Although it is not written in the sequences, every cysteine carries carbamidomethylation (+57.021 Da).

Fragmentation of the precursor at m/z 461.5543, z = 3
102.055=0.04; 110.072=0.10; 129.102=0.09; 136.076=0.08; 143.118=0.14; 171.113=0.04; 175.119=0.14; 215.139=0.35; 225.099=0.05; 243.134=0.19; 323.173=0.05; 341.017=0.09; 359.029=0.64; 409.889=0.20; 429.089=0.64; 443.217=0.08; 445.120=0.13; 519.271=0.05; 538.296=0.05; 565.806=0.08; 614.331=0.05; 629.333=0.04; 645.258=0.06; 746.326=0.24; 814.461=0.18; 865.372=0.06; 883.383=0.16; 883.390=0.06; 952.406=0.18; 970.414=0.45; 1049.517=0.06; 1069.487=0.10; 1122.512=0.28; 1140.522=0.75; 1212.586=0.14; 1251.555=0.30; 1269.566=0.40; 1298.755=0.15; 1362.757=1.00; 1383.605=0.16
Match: LEAVSHTSDMHR
Confidence: confident
Runners-up: n/a
Mods: none | Molecular formula: C56H91N19O20S | Calculated monoisotopic mass: 1381.6408 Da | Mass error: +0.2 ppm | From protein: Adenylyl cyclase-associated protein 1 (CAP1, Q01518) | Organism: Homo sapiens
Ions assigned: y1 at 175.119 | y3 at 443.217 | y6 at 746.326 | y7 at 883.383 | y8 at 970.414 | y9 at 1069.487 | y10 at 1140.522 | y11 at 1269.566 | b2 at 243.134 | y7-H2O at 865.372 | y8-H2O at 952.406 | y10-H2O at 1122.512 | y11-H2O at 1251.555 | a2 at 215.139 | internal AV-CO at 143.118 | internal AV at 171.113 | internal SH at 225.099 | Imm-E at 102.055 | Imm-H at 110.072

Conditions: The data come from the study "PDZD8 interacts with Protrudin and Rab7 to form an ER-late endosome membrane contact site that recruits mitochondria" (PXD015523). Sample species: Homo sapiens. DSP-crosslinked HCT116 lysates; antibody pull-down on protein G magnetic beads, on-column trypsin digestion, C18 StageTips; 50 cm PepMap column, 140 min gradient, Q Exactive Plus, data-dependent top-10 HCD; MaxQuant/Andromeda peak lists. Sample conditions: strain: HCT116; material: cells; treatment: DSP crosslinking; extract: immunoprecipitation, on-bead tryptic digest. The proteins were cleaved with trypsin. The peptides were measured on Q Exactive Plus. Processing: isotope clusters collapsed and converted to charge 1; other peaks left as measured.